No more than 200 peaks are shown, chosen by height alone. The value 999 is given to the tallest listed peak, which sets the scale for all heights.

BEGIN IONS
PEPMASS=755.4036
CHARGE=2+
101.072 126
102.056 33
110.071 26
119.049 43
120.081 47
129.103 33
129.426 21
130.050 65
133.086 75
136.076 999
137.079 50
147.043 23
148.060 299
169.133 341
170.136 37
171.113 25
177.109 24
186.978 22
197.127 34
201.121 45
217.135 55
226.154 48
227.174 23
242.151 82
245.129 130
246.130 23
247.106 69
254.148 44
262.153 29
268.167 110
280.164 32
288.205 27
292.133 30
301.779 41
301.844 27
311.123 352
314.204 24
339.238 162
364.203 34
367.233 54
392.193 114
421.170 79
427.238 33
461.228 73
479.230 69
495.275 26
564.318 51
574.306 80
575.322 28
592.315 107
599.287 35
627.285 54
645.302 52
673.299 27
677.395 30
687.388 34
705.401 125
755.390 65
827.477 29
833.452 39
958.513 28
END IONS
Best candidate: LGPVPFFSLLQYE
Estimated confidence: good, 90%
Molecular formula: C75H108N14O19
Monoisotopic mass: 1508.7915 Da
Precursor error: +0.7 ppm
Order not shown by the fragments: L1-G2, P5-Q11
Assignments: 148.060 [y1], 311.123 [y2], 171.113 [b2], 268.167 [b3], 367.233 [b4], 130.050 [y1-H2O], 421.170 [y3-H2O], 339.238 [a4], 169.133 [int PV-CO], 197.127 [int PV], 201.121 [int SL], 217.135 [int PF-CO], 227.174 [int LL], 242.151 [int LQ], 245.129 [int PF], 254.148 [int GPV], 314.204 [int SLL], 392.193 [int PFF], 479.230 [int PFFS], 592.315 [int PFFSL], 101.072 [Imm-Q], 102.056 [Imm-E], 120.081 [Imm-F], 136.076 [Imm-Y], 137.079 [Imm-Y 13C], 170.136 [int PV-CO 13C], 246.130 [int PF 13C]

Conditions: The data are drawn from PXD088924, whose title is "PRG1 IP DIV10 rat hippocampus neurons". Organism: Rattus norvegicus. Sample conditions: material: primary hippocampal neurons, immunoprecipitate; time: 10 days in vitro. Proteolytic enzyme: trypsin. Source instrument: Q Exactive HF-X. Charge deconvolution was applied to those fragments whose charge was readable.